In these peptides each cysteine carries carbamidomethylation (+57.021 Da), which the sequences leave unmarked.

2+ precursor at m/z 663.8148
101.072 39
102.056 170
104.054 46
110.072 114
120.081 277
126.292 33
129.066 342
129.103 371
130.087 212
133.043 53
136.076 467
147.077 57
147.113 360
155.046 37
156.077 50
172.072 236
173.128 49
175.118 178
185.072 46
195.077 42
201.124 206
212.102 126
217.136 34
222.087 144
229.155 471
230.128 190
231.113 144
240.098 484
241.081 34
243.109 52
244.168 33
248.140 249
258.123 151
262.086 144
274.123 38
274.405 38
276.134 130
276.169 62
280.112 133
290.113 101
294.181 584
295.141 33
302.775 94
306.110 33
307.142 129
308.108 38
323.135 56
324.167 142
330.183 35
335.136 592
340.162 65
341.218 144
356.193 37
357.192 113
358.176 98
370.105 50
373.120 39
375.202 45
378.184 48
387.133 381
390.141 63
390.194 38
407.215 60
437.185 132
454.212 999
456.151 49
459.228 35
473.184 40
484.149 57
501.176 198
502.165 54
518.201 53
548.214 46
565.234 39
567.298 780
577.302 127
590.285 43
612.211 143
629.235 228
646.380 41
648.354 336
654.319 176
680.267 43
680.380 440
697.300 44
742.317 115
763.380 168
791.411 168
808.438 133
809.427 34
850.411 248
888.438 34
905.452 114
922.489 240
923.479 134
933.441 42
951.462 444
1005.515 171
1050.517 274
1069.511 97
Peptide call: EQM(ox)NQILCFK, 99%
PTMs: oxidation on M3 | Elemental formula: C56H91N15O18S2 | Theoretical neutral mass: 1325.6108 Da | Error: +3.2 ppm | Cleavages seen: 8 of 9 | Protein match: Ryanodine receptor (RyR, Q24498) | Location: 2065-2074 | Taxon: Drosophila melanogaster | Observed mass: 1325.615 Da | Order not shown by the fragments: E1-Q2
Assignments: 101.072: Imm-Q | 102.056: a1 | 104.054: Imm-M | 120.081: Imm-F | 129.103: y1-H2O | 130.087: y1-NH3 | 133.043: Imm-C(cam) | 147.113: y1 | 240.098: b2-H2O | 241.081: b2-NH3 | 243.109: int. NQ | 262.086: int. M(ox)N | 274.123: int. LC | 276.169: y2-H2O | 280.112: int. CF-CO | 294.181: y2 | 308.108: int. CF | 356.193: int. NQI | 387.133: b3-H2O | 390.141: int. QM(ox)N | 437.185: y3-NH3 | 454.212: y3 | 501.176: b4-H2O | 502.165: b4-NH3 | 518.201: int. QM(ox)NQ | 567.298: y4 | 629.235: b5-H2O | 680.380: y5 | 742.317: b6-H2O | 791.411: y6-NH3 | 808.438: y6 | 905.452: y7-NH3 | 922.489: y7 | 1005.515: y8-CH4SO | 1069.511: y8

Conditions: Sample source (organism): Drosophila melanogaster. The digestion used trypsin. Setup: Q Exactive HF, HCD.